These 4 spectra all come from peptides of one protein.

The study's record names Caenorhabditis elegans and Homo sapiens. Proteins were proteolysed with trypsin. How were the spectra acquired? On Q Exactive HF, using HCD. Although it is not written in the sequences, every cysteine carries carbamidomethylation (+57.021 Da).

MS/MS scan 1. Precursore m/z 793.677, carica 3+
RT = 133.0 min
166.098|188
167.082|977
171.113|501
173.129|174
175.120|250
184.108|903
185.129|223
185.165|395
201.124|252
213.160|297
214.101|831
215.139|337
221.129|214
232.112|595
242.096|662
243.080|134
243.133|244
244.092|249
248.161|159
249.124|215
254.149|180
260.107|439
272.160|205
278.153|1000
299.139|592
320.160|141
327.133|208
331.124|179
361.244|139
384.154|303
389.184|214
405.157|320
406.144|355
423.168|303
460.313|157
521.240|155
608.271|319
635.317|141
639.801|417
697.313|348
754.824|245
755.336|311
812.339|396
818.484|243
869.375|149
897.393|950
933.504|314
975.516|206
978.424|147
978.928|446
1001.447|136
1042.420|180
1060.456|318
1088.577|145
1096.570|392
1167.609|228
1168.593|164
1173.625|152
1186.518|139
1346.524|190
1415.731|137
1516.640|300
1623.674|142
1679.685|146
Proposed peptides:
- QMYYGIDDDGRYFFSNEMK: 0.99
Fragment ions:
166.098|188 none
167.082|977 none
171.113|501 GI internal
173.129|174 none
175.120|250 none
184.108|903 none
185.129|223 none
185.165|395 none
201.124|252 none
213.160|297 none
214.101|831 none
215.139|337 none
221.129|214 none
232.112|595 a(2)
242.096|662 b(2)-H2O
243.080|134 b(2)-NH3
243.133|244 none
244.092|249 NE internal
248.161|159 none
249.124|215 none
254.149|180 none
260.107|439 b(2)
272.160|205 none
278.153|1000 y(2)
299.139|592 YY-CO internal
320.160|141 none
327.133|208 YY internal
331.124|179 SNE internal
361.244|139 none
384.154|303 YYG internal
389.184|214 y(3)-H2O
405.157|320 b(3)-H2O
406.144|355 b(3)-NH3
423.168|303 b(3)
460.313|157 none
521.240|155 y(4)
608.271|319 y(5)
635.317|141 none
639.801|417 y(10)²⁺
697.313|348 y(11)²⁺
754.824|245 y(12)²⁺
755.336|311 y(6)
812.339|396 y(13)²⁺
818.484|243 none
869.375|149 none
897.393|950 y(15)²⁺
933.504|314 none
975.516|206 none
978.424|147 none
978.928|446 y(16)²⁺
1001.447|136 none
1042.420|180 b(17)-H2O²⁺
1060.456|318 y(17)²⁺
1088.577|145 none
1096.570|392 none
1167.609|228 none
1168.593|164 none
1173.625|152 none
1186.518|139 none
1346.524|190 none
1415.731|137 none
1516.640|300 none
1623.674|142 y(13)
1679.685|146 none

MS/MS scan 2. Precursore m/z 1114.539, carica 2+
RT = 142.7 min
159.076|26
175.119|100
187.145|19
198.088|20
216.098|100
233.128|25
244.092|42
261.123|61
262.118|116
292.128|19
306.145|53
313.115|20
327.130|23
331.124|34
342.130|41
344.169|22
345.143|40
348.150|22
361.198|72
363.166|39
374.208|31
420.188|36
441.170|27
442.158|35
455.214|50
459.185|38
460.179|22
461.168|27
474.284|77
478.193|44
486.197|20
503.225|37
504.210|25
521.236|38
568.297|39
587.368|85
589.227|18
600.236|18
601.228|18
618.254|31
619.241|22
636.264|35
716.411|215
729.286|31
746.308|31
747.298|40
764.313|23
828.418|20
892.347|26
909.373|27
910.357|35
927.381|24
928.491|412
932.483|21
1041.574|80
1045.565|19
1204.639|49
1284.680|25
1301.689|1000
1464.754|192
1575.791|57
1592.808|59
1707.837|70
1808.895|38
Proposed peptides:
- SAFNTDQYPYLPDEILWR: 0.99
Fragment ions:
159.076|26 b(2)
175.119|100 y(1)
187.145|19 none
198.088|20 NT-H2O internal
216.098|100 NT internal
233.128|25 YP-CO internal
244.092|42 DQ internal
261.123|61 YP internal
262.118|116 FN internal
292.128|19 QY internal
306.145|53 b(3)
313.115|20 NTD-H2O internal
327.130|23 TDQ-H2O internal
331.124|34 NTD internal
342.130|41 PDE internal
344.169|22 y(2)-NH3
345.143|40 TDQ internal
348.150|22 none
361.198|72 y(2)
363.166|39 FNT internal
374.208|31 PYL internal
420.188|36 b(4)
441.170|27 none
442.158|35 none
455.214|50 LPDE internal
459.185|38 NTDQ internal
460.179|22 none
461.168|27 none
474.284|77 y(3)
478.193|44 FNTD internal
486.197|20 none
503.225|37 b(5)-H2O
504.210|25 b(5)-NH3
521.236|38 b(5)
568.297|39 PDEIL internal
587.368|85 y(4)
589.227|18 none
600.236|18 none
601.228|18 none
618.254|31 b(6)-H2O
619.241|22 b(6)-NH3
636.264|35 b(6)
716.411|215 y(5)
729.286|31 none
746.308|31 b(7)-H2O
747.298|40 b(7)-NH3
764.313|23 none
828.418|20 none
892.347|26 none
909.373|27 b(8)-H2O
910.357|35 b(8)-NH3
927.381|24 b(8)
928.491|412 y(7)
932.483|21 none
1041.574|80 y(8)
1045.565|19 none
1204.639|49 y(9)
1284.680|25 none
1301.689|1000 y(10)
1464.754|192 y(11)
1575.791|57 y(12)-NH3
1592.808|59 y(12)
1707.837|70 y(13)
1808.895|38 y(14)

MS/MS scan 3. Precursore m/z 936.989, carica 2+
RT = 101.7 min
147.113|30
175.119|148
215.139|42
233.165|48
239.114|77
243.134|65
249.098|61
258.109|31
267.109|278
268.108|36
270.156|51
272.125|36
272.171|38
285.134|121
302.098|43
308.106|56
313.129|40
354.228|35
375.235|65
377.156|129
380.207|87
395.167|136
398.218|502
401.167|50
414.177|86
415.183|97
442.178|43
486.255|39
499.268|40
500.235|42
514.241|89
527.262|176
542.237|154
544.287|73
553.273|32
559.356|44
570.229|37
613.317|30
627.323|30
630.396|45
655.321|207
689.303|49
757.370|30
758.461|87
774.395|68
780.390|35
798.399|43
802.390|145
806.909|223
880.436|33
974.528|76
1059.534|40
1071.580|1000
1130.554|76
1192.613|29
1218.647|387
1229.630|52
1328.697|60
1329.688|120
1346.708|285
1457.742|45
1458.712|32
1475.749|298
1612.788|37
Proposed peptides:
- IFHEQFPSEQAALTVR: 0.99
Fragment ions:
147.113|30 none
175.119|148 y(1)
215.139|42 LT internal
233.165|48 a(2)
239.114|77 HE-CO internal
243.134|65 none
249.098|61 HE-H2O internal
258.109|31 EQ internal
267.109|278 HE internal
268.108|36 none
270.156|51 none
272.125|36 none
272.171|38 none
285.134|121 FH internal
302.098|43 none
308.106|56 none
313.129|40 none
354.228|35 none
375.235|65 y(3)
377.156|129 HEQ-H2O internal
380.207|87 b(3)-H2O
395.167|136 HEQ internal
398.218|502 b(3)
401.167|50 none
414.177|86 FHE internal
415.183|97 none
442.178|43 none
486.255|39 none
499.268|40 a(4)
500.235|42 none
514.241|89 none
527.262|176 b(4)
542.237|154 FHEQ internal
544.287|73 none
553.273|32 none
559.356|44 y(5)
570.229|37 none
613.317|30 none
627.323|30 a(5)
630.396|45 y(6)
655.321|207 b(5)
689.303|49 none
757.370|30 none
758.461|87 none
774.395|68 a(6)
780.390|35 none
798.399|43 y(14)-NH3²⁺
802.390|145 b(6)
806.909|223 y(14)²⁺
880.436|33 y(15)²⁺
974.528|76 y(9)
1059.534|40 none
1071.580|1000 y(10)
1130.554|76 none
1192.613|29 none
1218.647|387 y(11)
1229.630|52 none
1328.697|60 y(12)-H2O
1329.688|120 y(12)-NH3
1346.708|285 y(12)
1457.742|45 y(13)-H2O
1458.712|32 y(13)-NH3
1475.749|298 y(13)
1612.788|37 none

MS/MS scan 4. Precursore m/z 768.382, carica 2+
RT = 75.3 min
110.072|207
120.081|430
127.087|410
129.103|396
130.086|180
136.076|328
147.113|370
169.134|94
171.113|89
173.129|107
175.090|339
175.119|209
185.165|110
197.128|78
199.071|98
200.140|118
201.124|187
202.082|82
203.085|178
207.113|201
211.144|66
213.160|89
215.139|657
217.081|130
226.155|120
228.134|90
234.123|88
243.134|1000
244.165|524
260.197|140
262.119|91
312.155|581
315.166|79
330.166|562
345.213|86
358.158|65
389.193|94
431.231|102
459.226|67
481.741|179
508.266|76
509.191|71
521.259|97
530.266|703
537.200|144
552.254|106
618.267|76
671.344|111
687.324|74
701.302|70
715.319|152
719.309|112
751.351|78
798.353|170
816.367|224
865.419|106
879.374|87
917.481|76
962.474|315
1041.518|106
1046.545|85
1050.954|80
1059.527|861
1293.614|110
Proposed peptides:
- IESFPPGHYYTPK: 0.99
Fragment ions:
110.072|207 imm H
120.081|430 imm F
127.087|410 none
129.103|396 y(1)-H2O
130.086|180 y(1)-NH3
136.076|328 imm Y
147.113|370 y(1)
169.134|94 none
171.113|89 none
173.129|107 none
175.090|339 none
175.119|209 none
185.165|110 none
197.128|78 none
199.071|98 ES-H2O internal
200.140|118 none
201.124|187 none
202.082|82 none
203.085|178 none
207.113|201 none
211.144|66 none
213.160|89 none
215.139|657 a(2)
217.081|130 ES internal
226.155|120 y(2)-H2O
228.134|90 none
234.123|88 none
243.134|1000 b(2)
244.165|524 y(2)
260.197|140 none
262.119|91 none
312.155|581 b(3)-H2O
315.166|79 none
330.166|562 b(3)
345.213|86 y(3)
358.158|65 none
389.193|94 PPGH internal
431.231|102 none
459.226|67 b(4)-H2O
481.741|179 y(8)²⁺
508.266|76 none
509.191|71 none
521.259|97 y(9)-H2O²⁺
530.266|703 y(9)²⁺
537.200|144 none
552.254|106 PPGHY internal
618.267|76 PGHYY internal
671.344|111 b(6)
687.324|74 none
701.302|70 none
715.319|152 PPGHYY internal
719.309|112 none
751.351|78 none
798.353|170 none
816.367|224 none
865.419|106 b(8)
879.374|87 none
917.481|76 none
962.474|315 y(8)
1041.518|106 y(9)-H2O
1046.545|85 none
1050.954|80 none
1059.527|861 y(9)
1293.614|110 none

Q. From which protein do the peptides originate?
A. Asparagine synthetase [glutamine-hydrolyzing] (asns-2, Q21463, Caenorhabditis elegans).

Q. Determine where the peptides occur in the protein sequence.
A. QMYYGIDDDGRYFFSNEMK (147-165), IESFPPGHYYTPK (176-188), SAFNTDQYPYLPDEILWR (432-449), IFHEQFPSEQAALTVR (502-517).

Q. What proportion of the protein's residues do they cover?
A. covered=66; length=567 residues; coverage=12%